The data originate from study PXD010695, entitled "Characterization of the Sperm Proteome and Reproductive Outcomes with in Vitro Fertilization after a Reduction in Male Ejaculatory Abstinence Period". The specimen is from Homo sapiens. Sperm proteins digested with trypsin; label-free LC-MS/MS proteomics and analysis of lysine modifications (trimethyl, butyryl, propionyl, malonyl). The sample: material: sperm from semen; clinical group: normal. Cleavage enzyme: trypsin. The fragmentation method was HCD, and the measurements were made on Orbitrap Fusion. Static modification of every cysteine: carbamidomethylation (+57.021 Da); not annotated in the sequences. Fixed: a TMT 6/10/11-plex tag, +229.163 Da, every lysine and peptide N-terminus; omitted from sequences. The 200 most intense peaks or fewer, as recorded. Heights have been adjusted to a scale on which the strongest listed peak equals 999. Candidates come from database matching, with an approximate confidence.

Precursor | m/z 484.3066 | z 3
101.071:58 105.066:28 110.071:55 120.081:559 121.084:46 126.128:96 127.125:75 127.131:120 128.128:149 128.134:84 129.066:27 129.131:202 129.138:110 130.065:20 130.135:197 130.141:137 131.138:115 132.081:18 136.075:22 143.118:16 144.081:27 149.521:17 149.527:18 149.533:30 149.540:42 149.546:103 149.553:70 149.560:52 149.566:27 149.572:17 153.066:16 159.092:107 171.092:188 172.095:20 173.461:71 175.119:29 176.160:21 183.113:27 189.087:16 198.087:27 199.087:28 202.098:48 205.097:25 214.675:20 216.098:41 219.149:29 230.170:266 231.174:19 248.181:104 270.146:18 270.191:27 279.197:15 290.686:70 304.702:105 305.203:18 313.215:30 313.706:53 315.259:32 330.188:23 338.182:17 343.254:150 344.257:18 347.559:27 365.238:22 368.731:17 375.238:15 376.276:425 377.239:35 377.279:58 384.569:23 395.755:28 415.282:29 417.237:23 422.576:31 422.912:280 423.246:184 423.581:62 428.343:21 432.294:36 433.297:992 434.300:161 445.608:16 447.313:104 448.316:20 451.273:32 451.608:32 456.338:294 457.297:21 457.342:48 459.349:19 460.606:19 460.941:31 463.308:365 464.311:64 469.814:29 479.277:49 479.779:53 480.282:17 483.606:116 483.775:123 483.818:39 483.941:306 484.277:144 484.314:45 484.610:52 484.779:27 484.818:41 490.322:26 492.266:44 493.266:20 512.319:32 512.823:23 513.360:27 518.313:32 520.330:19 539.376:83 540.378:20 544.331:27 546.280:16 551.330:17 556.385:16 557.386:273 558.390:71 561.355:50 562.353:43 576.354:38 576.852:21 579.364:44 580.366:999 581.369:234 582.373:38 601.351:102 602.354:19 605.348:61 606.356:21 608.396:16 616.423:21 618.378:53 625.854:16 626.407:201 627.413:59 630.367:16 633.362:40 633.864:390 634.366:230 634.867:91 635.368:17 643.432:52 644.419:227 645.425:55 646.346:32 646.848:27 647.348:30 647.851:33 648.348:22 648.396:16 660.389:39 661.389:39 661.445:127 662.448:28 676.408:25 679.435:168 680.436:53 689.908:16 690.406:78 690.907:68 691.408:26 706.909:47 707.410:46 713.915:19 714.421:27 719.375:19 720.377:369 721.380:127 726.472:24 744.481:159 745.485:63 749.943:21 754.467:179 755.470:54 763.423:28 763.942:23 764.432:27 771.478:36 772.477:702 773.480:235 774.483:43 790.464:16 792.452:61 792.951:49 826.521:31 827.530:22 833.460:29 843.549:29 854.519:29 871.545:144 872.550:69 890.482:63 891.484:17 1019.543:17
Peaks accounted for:
immonium Q 101.071
immonium F 120.081
immonium F isotope 121.084
tag reporter 126.128
tag reporter 127.125
tag reporter 127.131
tag reporter 128.128
tag reporter 128.134
tag reporter 129.131
tag reporter 129.138
tag reporter 130.135
tag reporter 130.141
tag reporter 131.138
internal-TS 189.087
internal-SQ-H2O 198.087
internal-FG 205.097
internal-SQ 216.098
tag ion 230.170
tag ion isotope 231.174
y3²⁺ 290.686
a1 315.259
b1 343.254
b1 isotope 344.257
y1 376.276
y1 isotope 377.279
a2 428.343
y2 433.297
y2 isotope 434.300
b2 456.338
b2 isotope 457.342
b3-H2O 539.376
b3-H2O isotope 540.378
b3 557.386
b3 isotope 558.390
y3-H2O 562.353
y3 580.366
y3 isotope 581.369
y3 2nd isotope 582.373
a4 616.423
b4-H2O 626.407
b4-H2O isotope 627.413
b4 644.419
b4 isotope 645.425
y4 679.435
y4 isotope 680.436
a5 744.481
a5 isotope 745.485
b5-H2O 754.467
b5-H2O isotope 755.470
b5 772.477
b5 isotope 773.480
b5 2nd isotope 774.483
y5-NH3 790.464
a6 843.549
b6-NH3 854.519
b6 871.545
b6 isotope 872.550
Proposed peptide: LITSQVFGK (confidence 0.99)
Mods: only the fixed ones
Chemical formula: C62[13C]8H117N13[15N]2O17
Error: +1.3 ppm
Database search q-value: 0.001
Protein: E3 ubiquitin-protein ligase MYCBP2 (MYCBP2, O75592)
Species: Homo sapiens
Order not shown by the fragments: none
Probable second peptide in the scan: FLDDLGNAK [z=3] - y2 447.313, b2 490.322, y3 561.355, b3 605.348, y4 618.378, b4 720.377, b5 833.460, b6 890.482